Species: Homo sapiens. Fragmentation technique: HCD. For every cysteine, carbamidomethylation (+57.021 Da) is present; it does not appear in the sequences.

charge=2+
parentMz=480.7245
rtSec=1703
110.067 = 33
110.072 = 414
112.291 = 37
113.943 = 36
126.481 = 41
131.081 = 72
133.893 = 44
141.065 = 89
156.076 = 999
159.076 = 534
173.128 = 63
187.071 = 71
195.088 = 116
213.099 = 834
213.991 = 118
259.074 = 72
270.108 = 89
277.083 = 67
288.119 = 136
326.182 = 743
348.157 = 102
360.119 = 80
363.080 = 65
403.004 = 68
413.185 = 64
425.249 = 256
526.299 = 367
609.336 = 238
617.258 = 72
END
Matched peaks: 156.076: y1 +H, 213.099: y2 +G, 326.182: y3 +L, 425.249: y4 +V, 526.299: y5 +T, 159.076: b2 +TG, 288.119: b3 +E, 195.088: y2-H2O, 609.336: y6-CH4SO, 141.065: b2-H2O, 270.108: b3-H2O, 617.258: b6-H2O, 131.081: a2, 187.071: internal GE, 259.074: internal EM[Oxidation]-H2O, 277.083: internal EM[Oxidation], 348.157: internal M[Oxidation]TV, 110.072: H immonium
Shortlist:
1. TGEM[Oxidation]TVLGH - 0.99
Modified residues: oxidation on M4; Elemental formula: C39H65N11O15S; Intensity explained: 89%; Protein's organism: Homo sapiens; Stretches of unproven order: T1-G2